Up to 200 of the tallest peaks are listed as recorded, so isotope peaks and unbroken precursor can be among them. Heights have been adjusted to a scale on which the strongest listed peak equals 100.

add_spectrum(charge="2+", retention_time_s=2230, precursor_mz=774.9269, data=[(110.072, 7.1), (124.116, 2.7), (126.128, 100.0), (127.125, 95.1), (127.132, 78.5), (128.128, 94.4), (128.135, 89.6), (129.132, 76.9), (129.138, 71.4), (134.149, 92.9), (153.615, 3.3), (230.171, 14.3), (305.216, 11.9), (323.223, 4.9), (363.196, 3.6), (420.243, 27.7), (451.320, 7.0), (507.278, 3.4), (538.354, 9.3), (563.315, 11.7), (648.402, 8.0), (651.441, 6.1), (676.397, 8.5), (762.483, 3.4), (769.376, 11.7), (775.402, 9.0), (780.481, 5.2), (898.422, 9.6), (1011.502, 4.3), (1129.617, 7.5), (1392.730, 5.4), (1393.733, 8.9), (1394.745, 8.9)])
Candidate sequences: {"[TMTpro]-DFSDIESK[TMTpro]": "highly likely, 90%", "[TMTpro]-DFSDEISK[TMTpro]": "less likely, 5%"}
These differ by one swap of neighbours.
Mods: a TMTpro tag on the N-terminus and a TMTpro tag on K8 | Formula: C56[13C]14H111N11[15N]4O23 | Theoretical neutral mass: 1547.8328 Da | Precursor mass error: +4.1 ppm | Explained intensity: 87% | Cleavages seen: 4 of 7 | Source protein: Lipoprotein lipase (Lpl, P11152) | Position in protein: 33-40 | Species: Mus musculus
Ions assigned, assuming the first:
126.128: reporter
127.125: reporter
127.132: reporter
128.128: reporter
128.135: reporter
129.132: reporter
129.138: reporter
134.149: reporter
305.216: whole tag
420.243: b1
451.320: y1
538.354: y2
769.376: b4
780.481: y4
1011.502: b6
1129.617: y7

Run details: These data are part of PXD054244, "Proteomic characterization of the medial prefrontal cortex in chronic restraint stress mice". The sample is from Mus musculus. Recorded for this sample: material: medial prefrontal cortex. For digestion, trypsin was used. Tandem mass spectra were obtained on Orbitrap Fusion Lumos.